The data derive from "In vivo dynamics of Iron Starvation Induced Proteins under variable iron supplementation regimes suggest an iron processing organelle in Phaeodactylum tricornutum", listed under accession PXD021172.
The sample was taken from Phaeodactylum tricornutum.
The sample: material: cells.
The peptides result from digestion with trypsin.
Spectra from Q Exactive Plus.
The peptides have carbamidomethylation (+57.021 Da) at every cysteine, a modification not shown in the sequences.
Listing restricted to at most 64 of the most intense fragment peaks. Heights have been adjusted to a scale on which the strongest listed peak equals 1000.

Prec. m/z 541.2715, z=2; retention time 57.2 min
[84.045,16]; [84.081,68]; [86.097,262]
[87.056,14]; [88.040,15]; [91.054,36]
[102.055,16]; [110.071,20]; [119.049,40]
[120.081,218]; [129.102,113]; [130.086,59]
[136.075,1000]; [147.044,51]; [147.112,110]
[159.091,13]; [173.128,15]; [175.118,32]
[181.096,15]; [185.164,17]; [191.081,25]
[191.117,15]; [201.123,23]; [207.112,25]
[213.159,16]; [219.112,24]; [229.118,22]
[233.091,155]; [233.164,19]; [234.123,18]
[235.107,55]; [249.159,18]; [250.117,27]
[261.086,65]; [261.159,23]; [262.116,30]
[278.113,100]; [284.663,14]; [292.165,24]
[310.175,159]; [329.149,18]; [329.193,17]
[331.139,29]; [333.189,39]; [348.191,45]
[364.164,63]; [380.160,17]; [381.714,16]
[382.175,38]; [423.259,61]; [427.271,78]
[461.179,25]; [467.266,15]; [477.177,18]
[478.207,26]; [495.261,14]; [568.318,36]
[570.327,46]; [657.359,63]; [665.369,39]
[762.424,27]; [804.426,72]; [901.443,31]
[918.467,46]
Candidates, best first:
  YNFSFLYK, probability 0.99
Modifications: none
Formula: C55H72N10O13
Monoisotopic mass: 1080.5280 Da
Mass error: +0.4 ppm
From protein: Transmembrane protein (PTTT1_LOCUS33271, A0A8J9SB09)
Stretches of unproven order: none
Explained peaks: 136.075 [imm(Y)], 86.097 [imm(L/I)], 120.081 [imm(F)], 310.175 [y2], 129.102 [y1-H2O], 147.112 [y1], 278.113 [b2], 804.426 [y6], 84.081 [imm(K-NH3)], 261.086 [b2-NH3], 364.164 [internal FSF-H2O], 657.359 [y5], 423.259 [y3], 130.086 [y1-NH3], 235.107 [internal FS], 570.327 [y4], 918.467 [y7], 348.191 [internal SFL], 382.175 [internal FSF], 901.443 [y7-NH3], 262.116 [internal NF], 250.117 [a2], 207.112 [internal FS-CO], 292.165 [y2-H2O], 261.159 [internal FL], 233.164 [internal FL-CO], 234.123 [internal NF-CO], 87.056 [imm(N)], 495.261 [internal FSFL]